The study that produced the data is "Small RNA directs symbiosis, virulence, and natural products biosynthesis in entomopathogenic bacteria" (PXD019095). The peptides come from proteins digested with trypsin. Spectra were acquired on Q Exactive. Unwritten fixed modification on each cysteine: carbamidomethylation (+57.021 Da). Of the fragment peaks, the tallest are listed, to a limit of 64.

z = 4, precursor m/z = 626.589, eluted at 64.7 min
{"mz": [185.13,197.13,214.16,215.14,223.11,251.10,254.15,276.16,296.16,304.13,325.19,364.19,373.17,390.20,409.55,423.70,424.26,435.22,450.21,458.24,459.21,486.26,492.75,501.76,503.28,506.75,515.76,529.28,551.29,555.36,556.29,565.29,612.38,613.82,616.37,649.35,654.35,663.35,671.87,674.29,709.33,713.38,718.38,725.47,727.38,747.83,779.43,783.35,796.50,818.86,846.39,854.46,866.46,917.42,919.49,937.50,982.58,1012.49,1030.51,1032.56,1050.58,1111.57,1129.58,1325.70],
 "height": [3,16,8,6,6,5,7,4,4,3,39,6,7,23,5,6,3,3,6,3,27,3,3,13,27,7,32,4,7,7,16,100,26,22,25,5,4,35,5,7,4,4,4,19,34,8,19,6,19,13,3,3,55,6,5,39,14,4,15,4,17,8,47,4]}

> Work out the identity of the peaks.
185.13 -> int. AI | 197.13 -> int. VP | 223.11 -> int. SY-CO | 251.10 -> int. SY | 276.16 -> y2 | 325.19 -> int. PVQ | 364.19 -> int. SYL | 373.17 -> y3-NH3 | 390.20 -> y3 | 409.55 -> b11^3+ | 423.70 -> b7^2+ | 424.26 -> int. VPVQ | 435.22 -> int. IASY | 450.21 -> b8-H2O^2+ | 459.21 -> b8^2+ | 486.26 -> y4-NH3 | 503.28 -> y4 | 506.75 -> b9-H2O^2+ | 515.76 -> b9^2+ | 556.29 -> b10-H2O^2+ | 565.29 -> b10^2+ | 613.82 -> b11^2+ | 616.37 -> y5 | 654.35 -> b12-H2O^2+ | 663.35 -> b12^2+ | 709.33 -> b6 | 718.38 -> b13-H2O^2+ | 727.38 -> b13^2+ | 779.43 -> y6 | 846.39 -> b7 | 866.46 -> y7 | 917.42 -> b8 | 919.49 -> y8-H2O | 937.50 -> y8 | 1012.49 -> b9-H2O | 1030.51 -> b9 | 1050.58 -> y9 | 1111.57 -> b10-H2O | 1129.58 -> b10 | 1325.70 -> b12

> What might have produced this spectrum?
ENTHQVHAIVPVQIASYLLNEK (99%)
Further peaks fit a co-eluting peptide: ASIWALGPLVAR, charge 2, m/z 627.37; its peaks: 458.24 -> b4 | 529.28 -> b5 | 555.36 -> y5 | 612.38 -> y6 | 725.47 -> y7 | 796.50 -> y8 | 982.58 -> y9